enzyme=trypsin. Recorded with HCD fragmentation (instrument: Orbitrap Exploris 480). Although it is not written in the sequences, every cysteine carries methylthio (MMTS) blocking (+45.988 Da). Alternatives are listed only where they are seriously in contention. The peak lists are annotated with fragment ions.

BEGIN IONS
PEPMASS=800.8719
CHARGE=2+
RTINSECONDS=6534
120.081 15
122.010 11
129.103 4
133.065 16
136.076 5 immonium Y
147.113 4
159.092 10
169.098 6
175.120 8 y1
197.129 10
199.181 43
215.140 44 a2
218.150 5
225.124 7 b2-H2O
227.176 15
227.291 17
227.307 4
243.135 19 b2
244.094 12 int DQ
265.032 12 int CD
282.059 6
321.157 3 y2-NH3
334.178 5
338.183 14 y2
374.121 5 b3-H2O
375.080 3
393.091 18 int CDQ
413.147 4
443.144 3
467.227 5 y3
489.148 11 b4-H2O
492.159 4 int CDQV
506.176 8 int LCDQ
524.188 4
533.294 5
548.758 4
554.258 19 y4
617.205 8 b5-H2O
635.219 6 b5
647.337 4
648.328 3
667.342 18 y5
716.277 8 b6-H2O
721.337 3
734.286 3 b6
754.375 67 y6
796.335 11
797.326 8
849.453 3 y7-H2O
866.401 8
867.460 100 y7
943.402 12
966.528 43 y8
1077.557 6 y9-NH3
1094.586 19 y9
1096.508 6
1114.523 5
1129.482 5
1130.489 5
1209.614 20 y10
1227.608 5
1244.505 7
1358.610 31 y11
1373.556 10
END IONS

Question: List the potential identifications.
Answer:
1. ELCDQVLSLSEYR, 0.99

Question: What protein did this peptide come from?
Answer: Probable nucleolar protein 5-2 (NOP5-2, Q9MAB3), residues 255 to 267.